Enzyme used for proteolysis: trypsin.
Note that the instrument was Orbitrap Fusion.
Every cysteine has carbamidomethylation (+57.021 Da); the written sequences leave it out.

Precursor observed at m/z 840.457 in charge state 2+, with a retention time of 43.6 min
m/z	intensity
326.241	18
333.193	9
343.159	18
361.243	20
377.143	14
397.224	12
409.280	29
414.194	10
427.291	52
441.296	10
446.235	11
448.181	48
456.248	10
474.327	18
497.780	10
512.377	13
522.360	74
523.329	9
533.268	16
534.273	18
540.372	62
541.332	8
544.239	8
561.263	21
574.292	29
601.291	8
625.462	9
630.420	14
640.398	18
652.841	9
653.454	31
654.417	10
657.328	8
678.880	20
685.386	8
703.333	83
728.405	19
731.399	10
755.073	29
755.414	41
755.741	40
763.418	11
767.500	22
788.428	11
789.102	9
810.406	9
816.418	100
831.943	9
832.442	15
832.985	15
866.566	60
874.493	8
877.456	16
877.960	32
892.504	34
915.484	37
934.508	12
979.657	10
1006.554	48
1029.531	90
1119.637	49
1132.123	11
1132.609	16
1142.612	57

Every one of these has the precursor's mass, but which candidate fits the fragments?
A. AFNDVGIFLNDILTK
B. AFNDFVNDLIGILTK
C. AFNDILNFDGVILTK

C
Number of matched b and y ions: 4 for A, 4 for B and 9 for C.

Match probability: 0.90
Assignments:
mz,ion
1119.637,y10
1006.554,y9
448.181,b4
892.504,y8
561.263,b5
361.243,y3
474.327,y4
533.268,a5
832.442,parent-NH3++ isotope
630.420,y6
731.399,y13++
831.943,parent-NH3++
544.239,b5-NH3
657.328,b6-NH3
874.493,y8-H2O